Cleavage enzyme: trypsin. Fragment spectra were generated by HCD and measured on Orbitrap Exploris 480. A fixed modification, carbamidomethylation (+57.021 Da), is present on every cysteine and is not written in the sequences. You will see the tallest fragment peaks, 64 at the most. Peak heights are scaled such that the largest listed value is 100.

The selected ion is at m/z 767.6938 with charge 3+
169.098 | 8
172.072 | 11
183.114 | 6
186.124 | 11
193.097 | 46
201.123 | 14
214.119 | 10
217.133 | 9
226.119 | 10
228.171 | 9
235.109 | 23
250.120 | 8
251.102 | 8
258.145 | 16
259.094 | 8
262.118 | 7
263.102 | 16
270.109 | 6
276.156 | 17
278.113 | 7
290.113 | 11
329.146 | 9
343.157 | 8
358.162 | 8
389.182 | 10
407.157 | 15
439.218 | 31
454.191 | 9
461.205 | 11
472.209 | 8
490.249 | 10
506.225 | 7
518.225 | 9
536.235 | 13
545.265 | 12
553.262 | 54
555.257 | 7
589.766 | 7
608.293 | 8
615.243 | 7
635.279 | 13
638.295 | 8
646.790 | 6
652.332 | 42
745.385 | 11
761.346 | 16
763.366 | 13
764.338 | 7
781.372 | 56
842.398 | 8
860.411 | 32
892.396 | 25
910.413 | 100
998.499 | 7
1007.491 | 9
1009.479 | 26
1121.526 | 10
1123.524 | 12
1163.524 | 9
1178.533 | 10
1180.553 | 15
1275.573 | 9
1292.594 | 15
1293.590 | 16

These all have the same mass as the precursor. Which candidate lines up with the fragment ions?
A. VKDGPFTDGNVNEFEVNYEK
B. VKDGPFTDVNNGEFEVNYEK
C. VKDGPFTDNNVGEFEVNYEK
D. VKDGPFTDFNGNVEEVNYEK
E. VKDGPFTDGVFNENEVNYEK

Result: D, VKDGPFTDFNGNVEEVNYEK. Matches (b and y ions) = 8 for A, 8 for B, 8 for C, 18 for D and 8 for E.

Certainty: 0.99
Annotated peaks:
910.413,y7
781.372,y6
553.262,y4
652.332,y5
860.411,b8
439.218,y3
1009.479,y8
892.396,y7-H2O
235.109,int DF-CO
276.156,y2
1293.590,b12 iso1
258.145,y2-H2O
263.102,int DF
1292.594,b12
407.157,int NYE
1180.553,y10
763.366,y6-H2O
536.235,y4-NH3
1123.524,y9
461.205,int PFTD
745.385,b7
186.124,int NV-CO
172.072,int NG
1121.526,b10
214.119,int NV
1178.533,b11
1163.524,y10-NH3
1007.491,b9
1275.573,b12-NH3
228.171,b2
358.162,int VEE
259.094,int EE
842.398,b8-H2O
638.295,b12-NH3++
250.120,int NY-CO
764.338,y6-NH3
278.113,int NY
262.118,int FN
589.766,b11++
506.225,int EVNY
646.790,b12++
270.109,int DGP